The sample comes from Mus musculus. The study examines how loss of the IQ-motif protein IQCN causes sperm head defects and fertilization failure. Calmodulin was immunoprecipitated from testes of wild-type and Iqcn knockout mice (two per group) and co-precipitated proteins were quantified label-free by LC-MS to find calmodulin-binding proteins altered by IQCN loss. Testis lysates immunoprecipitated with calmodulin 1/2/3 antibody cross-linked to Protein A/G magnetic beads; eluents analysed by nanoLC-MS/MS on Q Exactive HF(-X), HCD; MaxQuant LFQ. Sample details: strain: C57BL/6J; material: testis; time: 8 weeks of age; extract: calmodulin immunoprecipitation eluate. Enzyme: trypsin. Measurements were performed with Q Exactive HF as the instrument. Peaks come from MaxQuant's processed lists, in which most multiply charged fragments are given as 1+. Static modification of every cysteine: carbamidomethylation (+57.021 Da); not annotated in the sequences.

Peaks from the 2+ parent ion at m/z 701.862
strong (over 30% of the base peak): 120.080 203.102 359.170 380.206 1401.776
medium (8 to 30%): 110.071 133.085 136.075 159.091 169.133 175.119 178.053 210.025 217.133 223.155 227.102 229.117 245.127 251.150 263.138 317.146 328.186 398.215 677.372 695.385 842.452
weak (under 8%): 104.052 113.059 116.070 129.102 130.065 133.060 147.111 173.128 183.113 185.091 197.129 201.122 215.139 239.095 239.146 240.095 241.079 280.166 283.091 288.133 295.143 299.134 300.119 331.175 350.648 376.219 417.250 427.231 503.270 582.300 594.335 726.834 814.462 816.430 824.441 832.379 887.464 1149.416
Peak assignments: y2 +PS (203.102) | y3 +N (317.146) | b2 +HI (251.150) | b3 +F (398.215) | b5 +PV (594.335) | b6 +T (695.385) | b7 +F (842.452) | y2-H2O (185.091) | y3-H2O (299.134) | y3-NH3 (300.119) | b3-H2O (380.206) | b6-H2O (677.372) | b7-H2O (824.441) | a2 (223.155) | a7 (814.462) | int. PV-CO (169.133) | int. VT-CO (173.128) | int. VT-H2O (183.113) | int. PV (197.129) | int. VT (201.122) | int. FP-CO (217.133) | int. FP (245.127) | int. PFN (359.170) | immonium H (110.071) | immonium F (120.080)
Peptide call: HIFPVTFPFNPS
Match confidence: 0.99
Lower-ranked matches: -
Molecular formula: C70H95N15O16 | Explained intensity: 53% | Backbone bonds with an ion: 7 of 11 | Species: Mus musculus | Neutral mass: 1401.709 Da